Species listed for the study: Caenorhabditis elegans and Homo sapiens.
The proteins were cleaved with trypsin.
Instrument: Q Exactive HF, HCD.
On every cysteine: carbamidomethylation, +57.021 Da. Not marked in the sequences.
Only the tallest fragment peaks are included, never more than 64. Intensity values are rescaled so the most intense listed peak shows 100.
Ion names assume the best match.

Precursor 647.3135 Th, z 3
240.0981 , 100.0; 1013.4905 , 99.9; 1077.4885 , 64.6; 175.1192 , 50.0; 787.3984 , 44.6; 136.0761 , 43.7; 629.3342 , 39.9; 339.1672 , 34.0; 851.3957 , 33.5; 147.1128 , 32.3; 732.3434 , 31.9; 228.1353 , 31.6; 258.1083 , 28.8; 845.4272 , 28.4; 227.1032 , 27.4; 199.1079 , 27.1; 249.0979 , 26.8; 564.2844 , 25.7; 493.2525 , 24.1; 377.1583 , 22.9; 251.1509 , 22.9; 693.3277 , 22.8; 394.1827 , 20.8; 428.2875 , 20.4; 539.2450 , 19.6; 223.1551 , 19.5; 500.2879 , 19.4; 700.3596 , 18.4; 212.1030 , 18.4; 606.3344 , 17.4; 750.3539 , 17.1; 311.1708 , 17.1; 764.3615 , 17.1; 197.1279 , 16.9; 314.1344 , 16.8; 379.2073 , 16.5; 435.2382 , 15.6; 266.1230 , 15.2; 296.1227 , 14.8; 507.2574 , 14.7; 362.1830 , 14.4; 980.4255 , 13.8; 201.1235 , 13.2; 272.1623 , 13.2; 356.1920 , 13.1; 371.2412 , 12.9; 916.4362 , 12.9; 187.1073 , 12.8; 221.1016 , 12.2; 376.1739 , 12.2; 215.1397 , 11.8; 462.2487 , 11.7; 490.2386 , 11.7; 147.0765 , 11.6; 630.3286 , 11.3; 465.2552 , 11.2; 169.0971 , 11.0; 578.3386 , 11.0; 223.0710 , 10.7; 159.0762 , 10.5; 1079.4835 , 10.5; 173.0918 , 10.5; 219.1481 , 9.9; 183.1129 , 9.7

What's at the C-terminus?
Arginine (R).

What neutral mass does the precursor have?
That works out to 1938.919 Da: (m/z − 1.00728) × 3.

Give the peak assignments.
175.1192 y1, 435.2382 y3, 564.2844 y4, 693.3277 y5, 764.3615 y6, 851.3957 y7, 1077.4885 y9, 539.2450 y9(2+), 258.1083 b2, 750.3539 b6, 371.2412 y3-CH4SO, 700.3596 y6-CH4SO, 787.3984 y7-CH4SO, 916.4362 y8-CH4SO, 1013.4905 y9-CH4SO, 240.0981 b2-H2O, 339.1672 b3-H2O, 732.3434 b6-H2O, 845.4272 b7-H2O, 296.1227 internal PES-H2O, 314.1344 internal PES, 356.1920 internal QVQ, 379.2073 internal QHI, 394.1827 internal QQH, 493.2525 internal VQQH

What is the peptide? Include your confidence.
1. EQVQQHIPESAEELM(+15.99)R, very strong

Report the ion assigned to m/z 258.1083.
Assignment for m/z 258.1083: b2, i.e. the first 2 residues (EQ), charge 1+.